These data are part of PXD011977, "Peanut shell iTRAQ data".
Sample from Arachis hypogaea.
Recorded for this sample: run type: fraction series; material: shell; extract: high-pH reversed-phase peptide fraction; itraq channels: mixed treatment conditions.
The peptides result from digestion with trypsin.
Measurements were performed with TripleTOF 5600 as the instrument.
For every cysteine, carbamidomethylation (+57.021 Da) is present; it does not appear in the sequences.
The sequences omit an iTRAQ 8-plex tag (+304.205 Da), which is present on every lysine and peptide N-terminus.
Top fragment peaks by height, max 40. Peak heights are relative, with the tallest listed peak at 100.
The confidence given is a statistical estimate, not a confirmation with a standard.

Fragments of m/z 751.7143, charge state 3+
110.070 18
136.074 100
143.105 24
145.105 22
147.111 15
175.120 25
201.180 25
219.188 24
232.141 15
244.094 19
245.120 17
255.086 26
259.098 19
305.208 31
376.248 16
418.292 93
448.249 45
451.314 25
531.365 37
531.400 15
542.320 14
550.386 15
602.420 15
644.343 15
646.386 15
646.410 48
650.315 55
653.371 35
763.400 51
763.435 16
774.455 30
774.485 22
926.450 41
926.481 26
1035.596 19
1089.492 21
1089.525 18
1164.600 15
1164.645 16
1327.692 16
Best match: LIDQFNEYYISDSVSR, 0.99
Molecular formula: C94[13C]7H153N24[15N]O33 | Share of listed intensity explained: 53% | Backbone bonds with an ion: 10 of 15 | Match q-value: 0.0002 | Order taken from the database: I2-D3, F5-N6, S11-D12, S13-S15
Ions assigned: y(1) = 175.120; y(4) = 448.249; y(6) = 650.315; y(7) = 763.400; y(8) = 926.450; y(9) = 1089.525; b(1) = 418.292; b(3) = 646.410; b(4) = 774.455; b(6) = 1035.596; b(7) = 1164.600; b(8) = 1327.692; y(2)-NH3 = 245.120; int. DQ = 244.094; imm Y = 136.074